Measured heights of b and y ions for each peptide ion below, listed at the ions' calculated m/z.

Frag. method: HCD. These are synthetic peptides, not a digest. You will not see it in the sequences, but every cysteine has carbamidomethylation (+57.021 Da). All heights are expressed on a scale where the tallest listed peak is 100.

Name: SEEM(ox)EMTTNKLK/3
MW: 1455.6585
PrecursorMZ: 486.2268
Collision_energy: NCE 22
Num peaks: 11
147.113 4 y1
217.082 30 b2
260.197 2 y2
346.124 2 b3
502.335 1 y4
556.278 15 y9^2
603.382 2 y5
620.799 100 y10^2
622.202 4 b5
685.321 7 y11^2
704.430 5 y6

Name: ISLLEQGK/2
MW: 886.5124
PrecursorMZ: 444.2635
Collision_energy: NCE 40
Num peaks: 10
147.113 100 y1
201.123 60 b2
204.134 45 y2
231.121 15 y4^2
332.193 40 y3
461.235 23 y4
574.320 29 y5
684.393 7 b6
687.404 10 y6
774.436 27 y7

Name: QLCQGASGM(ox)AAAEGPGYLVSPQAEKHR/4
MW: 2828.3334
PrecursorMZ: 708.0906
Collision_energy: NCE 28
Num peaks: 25
147.429 9 y3^3
175.119 44 y1
242.150 13 b2
312.178 15 y2
402.181 9 b3
476.752 11 y8^2
494.600 8 y13^3
513.607 14 y14^3
526.286 9 y9^2
530.239 13 b4
569.315 9 y4
582.828 26 y10^2
658.298 26 b6
741.397 50 y13^2
769.907 90 y14^2
802.351 28 b8
834.429 56 y15^2
865.464 42 y7
869.947 100 y16^2
905.466 43 y17^2
940.984 33 y18^2
949.387 11 b9
952.496 47 y8
1051.564 26 y9
1164.648 23 y10

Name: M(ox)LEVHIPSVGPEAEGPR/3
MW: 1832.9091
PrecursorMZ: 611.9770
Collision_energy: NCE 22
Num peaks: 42
175.119 1 y1
261.127 11 b2
265.140 1 y5^2
272.172 2 y2
313.652 3 b5^2
329.193 18 y3
329.661 1 y6^2
370.194 9 b6^2
378.188 100 y7^2
390.169 6 b3
406.698 98 y8^2
418.720 4 b7^2
456.233 14 y9^2
458.236 15 y4
462.236 20 b8^2
499.749 1 y10^2
511.771 13 b9^2
529.273 21 y5
540.281 46 b10^2
548.275 88 y11^2
588.808 2 b11^2
604.817 5 y12^2
626.297 14 b5
653.329 8 b12^2
658.315 10 y6
673.347 3 y13^2
688.848 6 b13^2
722.881 7 y14^2
739.381 42 b6
753.369 4 b14^2
755.368 47 y7
781.880 1 b15^2
787.402 18 y15^2
812.390 47 y8
836.433 1 b7
843.944 4 y16^2
911.458 5 y9
923.466 12 b8
998.490 4 y10
1022.534 23 b9
1079.555 18 b10
1095.543 11 y11

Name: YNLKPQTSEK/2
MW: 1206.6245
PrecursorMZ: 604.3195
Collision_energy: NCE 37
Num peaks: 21
147.113 12 y1
276.155 4 y2
278.114 71 b2
345.177 3 y6^2
363.187 9 y3
391.198 6 b3
409.224 4 y7^2
464.235 20 y4
465.766 1 y8^2
519.293 1 b4
522.788 4 y9^2
592.294 5 y5
616.345 1 b5
689.346 100 y6
744.404 1 b6
817.441 18 y7
845.452 1 b7
930.525 9 y8
932.484 1 b8
1044.568 2 y9
1061.526 1 b9

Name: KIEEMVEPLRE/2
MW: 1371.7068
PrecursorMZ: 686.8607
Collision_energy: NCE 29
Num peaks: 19
148.060 3 y1
242.186 18 b2
304.162 3 y2
371.229 15 b3
417.246 1 y3
437.229 2 y7^2
500.271 8 b4
514.298 50 y4
613.334 12 b10^2
631.312 10 b5
643.341 34 y5
730.380 9 b6
742.409 37 y6
859.423 11 b7
873.450 39 y7
1002.492 42 y8
1069.560 2 b9
1131.535 100 y9
1244.619 36 y10

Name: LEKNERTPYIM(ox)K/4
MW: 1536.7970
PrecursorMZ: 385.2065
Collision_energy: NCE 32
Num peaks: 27
147.113 44 y1
204.120 2 y3^2
243.134 31 b2
285.651 1 y4^2
291.159 8 b7^3
294.148 100 y2
308.837 2 y7^3
323.510 2 b8^3
334.178 6 y5^2
385.711 24 b6^2
407.232 56 y3
432.564 5 y10^3
436.235 42 b7^2
462.752 9 y7^2
475.578 2 y11^3
484.762 8 b8^2
485.272 7 b4
527.273 10 y8^2
566.293 8 b9^2
570.296 18 y4
584.295 19 y9^2
614.314 2 b5
667.348 7 y5
696.353 2 b11^2
770.416 1 b6
871.463 5 b7
1131.579 1 b9

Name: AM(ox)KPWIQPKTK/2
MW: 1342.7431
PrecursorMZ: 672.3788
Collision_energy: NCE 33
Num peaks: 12
147.113 62 y1
219.080 31 b2
248.160 19 y2
347.175 10 b3
473.308 61 y4
563.343 28 y9^2
636.860 9 y10^2
714.451 9 y6
871.449 9 b7
900.530 8 y7
997.583 100 y8
1125.678 12 y9

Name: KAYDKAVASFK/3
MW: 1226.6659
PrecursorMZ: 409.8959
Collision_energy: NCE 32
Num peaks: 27
147.113 67 y1
200.139 8 b2
294.181 63 y2
303.666 1 b5^2
339.184 5 b6^2
363.203 15 b3
375.729 8 y7^2
381.213 59 y3
388.719 2 b7^2
424.237 2 b8^2
433.243 7 y8^2
452.250 100 y4
467.753 1 b9^2
478.230 37 b4
514.774 11 y9^2
541.287 2 b10^2
550.293 16 y10^2
551.319 51 y5
606.325 12 b5
622.356 38 y6
677.362 6 b6
750.451 9 y7
776.430 1 b7
847.467 1 b8
865.478 13 y8
934.499 1 b9
1028.541 1 y9

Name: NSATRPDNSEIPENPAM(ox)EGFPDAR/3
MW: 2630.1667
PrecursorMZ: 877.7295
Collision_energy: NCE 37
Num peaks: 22
175.119 15 y1
202.082 8 b2
246.156 100 y2
273.119 4 b3
458.236 23 y4
472.215 3 b9^2
530.268 11 b5
553.750 6 y10^2
605.304 8 y5
662.326 29 y6
742.348 26 b7
791.368 20 y7
847.392 4 b16^2
938.404 14 y8
943.423 5 b9
1009.441 7 y9
1072.465 90 b10
1106.494 18 y10
1185.549 26 b11
1411.645 5 b13
1446.632 6 y13
1525.688 9 b14

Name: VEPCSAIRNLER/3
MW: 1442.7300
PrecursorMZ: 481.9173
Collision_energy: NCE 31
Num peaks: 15
175.119 5 y1
229.118 10 b2
304.162 1 y2
344.198 1 y5^2
400.741 1 y6^2
417.246 1 y3
436.259 1 y7^2
479.775 10 y8^2
531.289 1 y4
559.790 19 y9^2
608.317 100 y10^2
672.838 4 y11^2
687.390 1 y5
913.456 1 b8
958.543 1 y8

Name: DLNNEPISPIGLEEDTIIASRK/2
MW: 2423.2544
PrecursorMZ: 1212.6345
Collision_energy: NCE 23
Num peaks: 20
390.246 16 y3
461.283 28 y4
574.367 19 y5
586.247 68 b5
788.499 31 y7
796.384 27 b7
883.416 22 b8
903.526 11 y8
920.015 100 y17^2
984.536 11 y18^2
1032.568 9 y9
1041.557 18 y19^2
1093.552 17 b10
1098.579 22 y20^2
1155.121 47 y21^2
1161.611 12 y10
1331.717 34 y12
1541.853 52 y14
1628.885 30 y15
1839.022 39 y17